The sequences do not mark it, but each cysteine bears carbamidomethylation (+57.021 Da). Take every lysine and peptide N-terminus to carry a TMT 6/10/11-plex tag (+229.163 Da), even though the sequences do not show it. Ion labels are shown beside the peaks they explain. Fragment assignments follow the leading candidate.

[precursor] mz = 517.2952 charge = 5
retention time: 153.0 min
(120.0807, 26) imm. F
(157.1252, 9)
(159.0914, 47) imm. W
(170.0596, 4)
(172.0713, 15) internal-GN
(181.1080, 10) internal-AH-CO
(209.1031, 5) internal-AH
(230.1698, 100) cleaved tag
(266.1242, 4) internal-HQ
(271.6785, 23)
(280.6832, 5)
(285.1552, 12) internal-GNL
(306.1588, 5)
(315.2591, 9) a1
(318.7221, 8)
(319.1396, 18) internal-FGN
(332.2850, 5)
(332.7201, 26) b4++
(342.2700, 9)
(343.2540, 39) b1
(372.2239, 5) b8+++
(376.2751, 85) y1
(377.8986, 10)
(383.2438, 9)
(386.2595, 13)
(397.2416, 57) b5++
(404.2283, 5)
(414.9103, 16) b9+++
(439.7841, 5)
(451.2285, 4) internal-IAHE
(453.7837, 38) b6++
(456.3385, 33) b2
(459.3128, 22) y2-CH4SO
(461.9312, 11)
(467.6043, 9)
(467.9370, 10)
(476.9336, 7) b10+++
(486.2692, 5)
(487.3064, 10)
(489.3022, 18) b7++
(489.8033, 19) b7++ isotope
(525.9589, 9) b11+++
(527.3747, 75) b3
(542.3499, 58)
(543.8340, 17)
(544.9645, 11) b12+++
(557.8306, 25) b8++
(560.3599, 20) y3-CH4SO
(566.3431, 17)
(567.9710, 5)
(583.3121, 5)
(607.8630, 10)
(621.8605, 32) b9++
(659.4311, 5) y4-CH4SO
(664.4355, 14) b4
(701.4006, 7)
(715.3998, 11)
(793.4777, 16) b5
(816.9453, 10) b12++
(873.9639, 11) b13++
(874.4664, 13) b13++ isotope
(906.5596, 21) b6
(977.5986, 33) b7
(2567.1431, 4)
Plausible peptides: {"IIAHELAHQWFGNLVTM(+15.99)K": "90%"}
Calculated mass: 2581.4245 Da; Share of listed intensity explained: 76%; Bond coverage: 14 of 17; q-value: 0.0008; Protein match: Leucyl-cystinyl aminopeptidase (LNPEP, Q9UIQ6); Protein positions: 461-478; Species: Homo sapiens; Order not shown by the fragments: L14-M17

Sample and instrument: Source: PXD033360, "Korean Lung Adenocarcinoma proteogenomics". Biological source: Homo sapiens. The sample was digested using trypsin. Fragmentation was carried out by HCD, with Q Exactive as the instrument.